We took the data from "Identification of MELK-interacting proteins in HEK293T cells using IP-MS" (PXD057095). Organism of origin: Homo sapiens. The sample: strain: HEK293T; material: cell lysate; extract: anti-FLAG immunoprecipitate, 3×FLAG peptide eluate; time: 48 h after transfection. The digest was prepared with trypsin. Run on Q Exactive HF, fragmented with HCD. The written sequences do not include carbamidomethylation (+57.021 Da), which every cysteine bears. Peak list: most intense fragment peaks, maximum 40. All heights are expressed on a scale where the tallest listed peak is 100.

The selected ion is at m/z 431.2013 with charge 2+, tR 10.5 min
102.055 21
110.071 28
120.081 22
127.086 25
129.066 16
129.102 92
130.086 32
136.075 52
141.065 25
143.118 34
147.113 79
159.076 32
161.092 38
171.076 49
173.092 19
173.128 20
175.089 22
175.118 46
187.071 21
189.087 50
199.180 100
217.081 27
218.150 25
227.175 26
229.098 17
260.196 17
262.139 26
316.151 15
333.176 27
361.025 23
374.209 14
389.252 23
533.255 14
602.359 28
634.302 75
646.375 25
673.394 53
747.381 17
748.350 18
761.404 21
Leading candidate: AEQAEADK
Confidence: 99%
Lower-ranked matches: -
Mods: none | Elemental formula: C34H56N10O16 | Calculated mass: 860.3876 Da | Precursor error: +0.5 ppm | Matched intensity: 25% | Cleavages seen: 4 of 7 | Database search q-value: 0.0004 | Neutral mass: 860.388 Da
Peak annotations: 129.10 y1-H2O; 147.11 y1; 130.09 y1-NH3; 333.18 y3; 262.14 y2; 102.06 Imm-E; 173.09 a2; 316.15 y3-NH3; 533.26 y5